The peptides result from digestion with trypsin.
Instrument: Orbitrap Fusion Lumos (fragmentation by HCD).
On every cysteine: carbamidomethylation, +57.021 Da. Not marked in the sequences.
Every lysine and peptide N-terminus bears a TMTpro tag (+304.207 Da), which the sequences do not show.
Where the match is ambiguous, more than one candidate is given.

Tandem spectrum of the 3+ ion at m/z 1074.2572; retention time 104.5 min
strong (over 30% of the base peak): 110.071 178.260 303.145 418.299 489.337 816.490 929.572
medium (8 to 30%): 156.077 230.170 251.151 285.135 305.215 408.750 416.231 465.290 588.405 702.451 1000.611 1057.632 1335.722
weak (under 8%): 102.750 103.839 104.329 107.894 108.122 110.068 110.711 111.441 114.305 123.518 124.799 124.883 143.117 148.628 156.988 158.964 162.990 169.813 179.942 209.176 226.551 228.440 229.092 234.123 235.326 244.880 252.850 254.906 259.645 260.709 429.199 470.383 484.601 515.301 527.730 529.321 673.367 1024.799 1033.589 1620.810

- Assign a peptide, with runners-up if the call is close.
  1. LAVNNIAGIEEVNMIKDDGTVIHF [almost certain]

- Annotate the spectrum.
  303.15 is y2 | 416.23 is y3 | 515.30 is y4 | 673.37 is y6 | 1335.72 is y9 | 418.30 is b1 | 489.34 is b2 | 588.41 is b3 | 702.45 is b4 | 816.49 is b5 | 929.57 is b6 | 1000.61 is b7 | 1057.63 is b8 | 285.14 is y2-H2O | 229.09 is int NN | 251.15 is int IH | 429.20 is int GIEE | 110.07 is Imm-H | 305.22 is tag ion

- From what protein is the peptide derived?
  Transcription factor BTF3 homolog 4 (Btf3l4, Q9CQH7), residues 46 to 69.

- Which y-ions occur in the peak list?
  y2, y3, y4, y6 and y9.

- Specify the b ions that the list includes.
  b1, b2, b3, b4, b5, b6, b7 and b8.